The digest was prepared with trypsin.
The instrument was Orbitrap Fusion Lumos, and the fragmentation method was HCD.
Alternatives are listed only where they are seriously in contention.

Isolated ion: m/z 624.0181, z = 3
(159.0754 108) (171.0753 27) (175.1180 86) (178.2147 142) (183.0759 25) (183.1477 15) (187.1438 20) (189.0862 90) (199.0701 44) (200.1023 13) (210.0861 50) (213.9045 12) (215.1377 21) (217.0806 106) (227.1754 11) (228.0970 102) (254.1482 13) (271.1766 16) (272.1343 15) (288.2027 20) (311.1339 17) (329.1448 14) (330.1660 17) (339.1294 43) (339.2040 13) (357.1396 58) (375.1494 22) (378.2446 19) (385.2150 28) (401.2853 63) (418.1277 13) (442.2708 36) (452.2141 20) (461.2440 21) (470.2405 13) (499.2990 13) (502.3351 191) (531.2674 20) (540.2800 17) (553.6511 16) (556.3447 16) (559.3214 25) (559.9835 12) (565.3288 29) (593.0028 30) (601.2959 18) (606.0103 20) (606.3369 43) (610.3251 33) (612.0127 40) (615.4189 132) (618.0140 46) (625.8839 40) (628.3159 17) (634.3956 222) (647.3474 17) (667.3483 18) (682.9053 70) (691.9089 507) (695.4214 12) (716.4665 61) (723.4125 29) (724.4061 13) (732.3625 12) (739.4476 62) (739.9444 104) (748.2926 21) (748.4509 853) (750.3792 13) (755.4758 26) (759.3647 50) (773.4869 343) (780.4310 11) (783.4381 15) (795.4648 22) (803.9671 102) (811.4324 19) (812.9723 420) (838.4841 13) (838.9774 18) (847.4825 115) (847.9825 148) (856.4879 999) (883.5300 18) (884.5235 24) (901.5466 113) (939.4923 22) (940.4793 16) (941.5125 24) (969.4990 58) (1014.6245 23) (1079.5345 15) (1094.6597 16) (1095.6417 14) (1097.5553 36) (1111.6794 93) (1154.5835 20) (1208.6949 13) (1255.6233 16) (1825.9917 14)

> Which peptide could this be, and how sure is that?
#1 GTSELDRPLQGTLTLLR | 99%

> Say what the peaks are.
ion	m/z
b2	159.0754
internal TS-18	171.0753
y1	175.1180
internal TL-28	187.1438
internal TS	189.0862
internal SE-18	199.0701
internal TL	215.1377
internal SE	217.0806
internal LL	227.1754
b3-18	228.0970
y2-17	271.1766
internal DR	272.1343
y2	288.2027
internal SEL	330.1660
internal PLQ	339.2040
b4-18	357.1396
b4	375.1494
y7-18^2	378.2446
y3	401.2853
y8-18^2	442.2708
y4	502.3351
b10-18^2	540.2800
y10^2	556.3447
y5	615.4189
parent-18^3	618.0140
y11-17^2	625.8839
b12^2	628.3159
y11^2	634.3956
y12-18^2	682.9053
y12^2	691.9089
y6	716.4665
y13-18^2	739.4476
y13-17^2	739.9444
y13^2	748.4509
y7-18	755.4758
b7	759.3647
y7	773.4869
y14-18^2	803.9671
y14^2	812.9723
y15-18^2	847.4825
y15-17^2	847.9825
y15^2	856.4879
y8-18	883.5300
y8-17	884.5235
y8	901.5466
b9	969.4990
y9	1014.6245
y10-17	1094.6597
b10	1097.5553
y10	1111.6794
b11	1154.5835
b12	1255.6233